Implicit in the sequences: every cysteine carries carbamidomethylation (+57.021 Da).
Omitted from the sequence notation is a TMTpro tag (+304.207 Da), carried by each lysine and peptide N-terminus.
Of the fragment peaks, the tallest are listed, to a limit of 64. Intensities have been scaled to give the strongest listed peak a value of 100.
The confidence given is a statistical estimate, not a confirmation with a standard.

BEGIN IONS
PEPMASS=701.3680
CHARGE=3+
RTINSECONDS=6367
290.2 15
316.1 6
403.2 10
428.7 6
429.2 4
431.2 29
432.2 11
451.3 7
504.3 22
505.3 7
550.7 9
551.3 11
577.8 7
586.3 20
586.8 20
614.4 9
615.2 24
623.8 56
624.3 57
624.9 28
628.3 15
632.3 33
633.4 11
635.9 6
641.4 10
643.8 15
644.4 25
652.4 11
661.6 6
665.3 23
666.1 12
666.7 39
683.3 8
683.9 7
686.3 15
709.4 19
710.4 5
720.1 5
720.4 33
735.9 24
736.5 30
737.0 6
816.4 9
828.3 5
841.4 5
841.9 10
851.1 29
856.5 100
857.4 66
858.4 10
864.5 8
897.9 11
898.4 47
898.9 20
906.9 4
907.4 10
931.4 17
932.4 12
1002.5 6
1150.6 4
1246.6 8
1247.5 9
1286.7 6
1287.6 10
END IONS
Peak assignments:
b5	856.5
b5+i	857.4
y11²⁺	623.8
y5	632.3
b11²⁺	735.9
y4	504.3
b8²⁺	586.3
b4	709.4
y8	931.4
y6-NH3	686.3
b9²⁺	643.8
y2	290.2
y8+i	932.4
b14-H2O²⁺	897.9
b3	652.4
y5+i	633.4
b14²⁺	907.4
y3	403.2
y7	816.4
y5-H2O	614.4
y11	1246.6
b2	505.3
y9	1002.5
b9	1286.7
b13-H2O²⁺	841.4
b4+i	710.4
Interpretation: EAFGFPFADIAQTLDR
Confidence in the match: 0.99
Calculated monoisotopic mass: 2101.0805 Da; Bond coverage: 11 of 15; Taxon: Streptomyces formicae; Observed mass: 2101.082 Da

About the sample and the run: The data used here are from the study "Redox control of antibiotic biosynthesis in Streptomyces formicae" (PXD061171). The origin of the sample is Streptomyces formicae. Digest: trypsin. Instrument: Orbitrap Eclipse (fragmentation by CID). Fragment m/z values are accurate only to about 0.5.